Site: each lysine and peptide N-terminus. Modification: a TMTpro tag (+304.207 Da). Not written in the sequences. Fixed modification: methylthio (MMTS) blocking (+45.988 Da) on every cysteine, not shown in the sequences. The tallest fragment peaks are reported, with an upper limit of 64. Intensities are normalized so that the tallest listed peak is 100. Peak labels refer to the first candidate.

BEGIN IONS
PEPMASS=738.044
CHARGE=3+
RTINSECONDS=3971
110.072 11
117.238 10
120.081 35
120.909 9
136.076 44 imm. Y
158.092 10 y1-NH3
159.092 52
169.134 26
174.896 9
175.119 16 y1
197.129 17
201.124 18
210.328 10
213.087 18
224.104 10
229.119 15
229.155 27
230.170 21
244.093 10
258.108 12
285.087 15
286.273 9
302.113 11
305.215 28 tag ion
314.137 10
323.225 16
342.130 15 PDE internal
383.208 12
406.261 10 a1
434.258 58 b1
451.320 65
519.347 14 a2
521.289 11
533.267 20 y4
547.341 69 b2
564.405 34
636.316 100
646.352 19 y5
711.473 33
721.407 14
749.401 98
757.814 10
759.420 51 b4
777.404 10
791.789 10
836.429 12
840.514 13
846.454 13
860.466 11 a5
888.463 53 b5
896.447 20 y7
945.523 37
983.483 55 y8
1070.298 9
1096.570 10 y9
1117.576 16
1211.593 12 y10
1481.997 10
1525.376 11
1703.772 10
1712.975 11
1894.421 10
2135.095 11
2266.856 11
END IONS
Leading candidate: ELPDEIDISSYIEQTR
Probability: 0.99
Calculated mass: 2211.1231 Da
Bond coverage: 11 of 15
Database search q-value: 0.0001
Peptide ends: one end was not made by the enzyme
Order not shown by the fragments: P3-D4, S10-Y11, E13-T15

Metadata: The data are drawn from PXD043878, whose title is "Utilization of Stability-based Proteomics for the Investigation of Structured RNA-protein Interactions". Sample source (organism): Homo sapiens. Recorded for this sample: strain: LNCaP; material: nuclear lysate. Protease used: trypsin. These are HCD spectra acquired on Orbitrap Exploris 480.